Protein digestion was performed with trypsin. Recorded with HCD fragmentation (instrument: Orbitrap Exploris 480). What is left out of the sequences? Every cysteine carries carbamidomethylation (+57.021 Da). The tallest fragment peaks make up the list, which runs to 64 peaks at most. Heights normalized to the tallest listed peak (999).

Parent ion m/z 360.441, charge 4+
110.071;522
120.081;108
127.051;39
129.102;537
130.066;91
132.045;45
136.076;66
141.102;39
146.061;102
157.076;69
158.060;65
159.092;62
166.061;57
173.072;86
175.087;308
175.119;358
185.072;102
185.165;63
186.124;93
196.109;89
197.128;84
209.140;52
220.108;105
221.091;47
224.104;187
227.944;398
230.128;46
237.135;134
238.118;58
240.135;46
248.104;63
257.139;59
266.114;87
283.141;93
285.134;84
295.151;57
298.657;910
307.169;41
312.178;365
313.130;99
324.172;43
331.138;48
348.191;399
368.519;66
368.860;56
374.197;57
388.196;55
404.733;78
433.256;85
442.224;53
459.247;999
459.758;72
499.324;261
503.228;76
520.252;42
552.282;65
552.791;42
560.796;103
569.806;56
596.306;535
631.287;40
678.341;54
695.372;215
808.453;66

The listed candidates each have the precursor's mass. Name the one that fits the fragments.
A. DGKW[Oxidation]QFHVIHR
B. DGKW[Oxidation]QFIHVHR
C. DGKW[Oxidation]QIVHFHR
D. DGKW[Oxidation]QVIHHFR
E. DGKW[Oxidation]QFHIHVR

C, DGKW[Oxidation]QIVHFHR.

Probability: 0.90
Peak labels: 459.247 y3+; 298.657 y4++; 596.306 y4+; 110.071 imm(H); 348.191 y5++; 312.178 y2+; 175.119 y1+; 695.372 y5+; 237.135 internal-VH; 120.081 imm(F); 283.141 b3-H2O+; 186.124 internal-GK; 285.134 internal-HF; 404.733 y6++; 503.228 b4+; 808.453 y6+; 159.092 imm(W); 257.139 internal-HF-CO; 295.151 y2-NH3+; 569.806 y8++; 388.196 internal-GKW[Oxidation]; 678.341 y5-NH3+; 442.224 y3-NH3+; 209.140 internal-VH-CO; 331.138 internal-W[Oxidation]Q; 230.128 y3++; 631.287 b5+